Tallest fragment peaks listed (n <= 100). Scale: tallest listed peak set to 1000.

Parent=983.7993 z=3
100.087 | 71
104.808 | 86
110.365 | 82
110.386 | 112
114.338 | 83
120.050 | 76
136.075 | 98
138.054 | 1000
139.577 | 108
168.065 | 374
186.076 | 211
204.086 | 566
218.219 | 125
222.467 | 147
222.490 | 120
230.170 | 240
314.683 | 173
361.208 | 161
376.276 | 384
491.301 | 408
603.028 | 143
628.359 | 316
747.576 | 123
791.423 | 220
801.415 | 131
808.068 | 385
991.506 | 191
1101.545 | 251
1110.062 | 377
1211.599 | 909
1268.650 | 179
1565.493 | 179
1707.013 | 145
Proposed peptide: [TMT6plex]-MVN[Glycan:HexNAc2Hex2]YTGGIYAEYHDK[TMT6plex]
Confidence: highly likely, 90%
Modified residues: a TMT 6/10/11-plex tag on the N-terminus, an N-glycan of composition HexNAc2Hex2 on N3 and a TMT 6/10/11-plex tag on K15
Elemental formula: C123[13C]8H199N23[15N]2O49S
Intensity explained: 74%
Protein: cathepsin X (CTSZ, A0ABI7WAP7)
Residues: 194-208
Species: Felis catus
Precursor neutral mass: 2948.376 Da
Peak annotations:
y1	376.276
y2	491.301
y3	628.359
y3(2+)	314.683
y4	791.423
y6	991.506
b1	361.208
b9-17	1211.599
HexNAc fragment oxonium	138.054
HexNAc-2H2O oxonium	168.065
HexNAc-H2O oxonium	186.076
HexNAc oxonium	204.086
Y1(3+)	808.068
Y0(2+)	1110.062
imm(Y)	136.075
intact tag	230.170

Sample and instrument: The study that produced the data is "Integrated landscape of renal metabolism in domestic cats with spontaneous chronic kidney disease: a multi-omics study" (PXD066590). The sample was obtained from Felis catus. Conditions of this sample: material: kidney cortex. Digest: trypsin. Mass spectrometer: Orbitrap Fusion Lumos.